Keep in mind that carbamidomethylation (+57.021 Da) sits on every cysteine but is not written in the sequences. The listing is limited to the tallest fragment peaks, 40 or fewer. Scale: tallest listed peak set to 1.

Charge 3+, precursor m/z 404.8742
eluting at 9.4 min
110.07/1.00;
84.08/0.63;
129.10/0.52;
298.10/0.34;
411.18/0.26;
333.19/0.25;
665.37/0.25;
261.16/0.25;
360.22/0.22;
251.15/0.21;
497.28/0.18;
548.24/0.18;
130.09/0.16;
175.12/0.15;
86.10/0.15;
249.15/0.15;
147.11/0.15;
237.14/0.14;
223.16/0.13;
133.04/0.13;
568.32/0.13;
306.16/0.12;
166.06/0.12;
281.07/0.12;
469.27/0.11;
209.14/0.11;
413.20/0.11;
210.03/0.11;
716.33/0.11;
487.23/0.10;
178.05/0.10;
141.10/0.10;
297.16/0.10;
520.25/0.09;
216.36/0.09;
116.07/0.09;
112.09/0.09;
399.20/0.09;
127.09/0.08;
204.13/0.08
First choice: CHLHPAHVGGK
Conf.: 99%
Modified residues: only the fixed ones | Molecular formula: C52H81N19O13S | Monoisotopic mass: 1211.5982 Da | Cleavages seen: 9 of 10 | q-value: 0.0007 | Protein's organism: Candidatus Nitrospira | Observed mass: 1211.601 Da
Annotated peaks: 110.07 Imm-H, 84.08 Imm-K-NH3, 129.10 y1-H2O, 298.10 b2, 411.18 b3, 333.19 y7++, 665.37 y7, 261.16 y3, 360.22 y4, 251.15 internal-HL, 497.28 y5, 548.24 b4, 130.09 y1-NH3, 86.10 Imm-L/I, 249.15 y5++, 147.11 y1, 237.14 internal-HV, 223.16 internal-HL-CO, 133.04 a1, 568.32 y6, 306.16 internal-HPA, 209.14 internal-HV-CO, 716.33 b6, 520.25 a4, 399.20 prec-NH3+++, 204.13 y2

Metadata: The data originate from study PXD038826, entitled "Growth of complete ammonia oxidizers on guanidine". Material from Candidatus Nitrospira inopinata was analysed. Digested with trypsin. Fragmentation: HCD; instrument: Q Exactive HF.